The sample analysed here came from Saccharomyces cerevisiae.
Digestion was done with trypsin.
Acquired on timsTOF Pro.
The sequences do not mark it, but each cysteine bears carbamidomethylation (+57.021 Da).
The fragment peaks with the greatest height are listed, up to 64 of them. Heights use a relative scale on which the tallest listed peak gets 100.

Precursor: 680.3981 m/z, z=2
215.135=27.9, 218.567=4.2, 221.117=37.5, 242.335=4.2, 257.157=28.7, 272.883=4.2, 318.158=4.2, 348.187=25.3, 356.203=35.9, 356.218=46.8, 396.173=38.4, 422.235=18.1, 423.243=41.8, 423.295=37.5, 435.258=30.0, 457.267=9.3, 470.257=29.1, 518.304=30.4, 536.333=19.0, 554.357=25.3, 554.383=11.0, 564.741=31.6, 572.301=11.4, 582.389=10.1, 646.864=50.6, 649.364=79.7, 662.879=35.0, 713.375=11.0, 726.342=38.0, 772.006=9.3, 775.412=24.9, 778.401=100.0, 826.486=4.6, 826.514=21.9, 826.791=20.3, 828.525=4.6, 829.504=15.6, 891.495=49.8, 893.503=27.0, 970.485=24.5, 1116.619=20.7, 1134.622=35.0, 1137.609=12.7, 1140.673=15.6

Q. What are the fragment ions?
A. 422.24: y3+ +FQK | 649.36: y5+ +NI | 778.40: y6+ +E | 891.50: y7+ +I | 356.22: b3+ +LIE | 582.39: b5+ +II | 518.30: y4-NH3+ | 470.26: internal IIEN

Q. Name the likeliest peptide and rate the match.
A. LIEIIENIFQK - 99%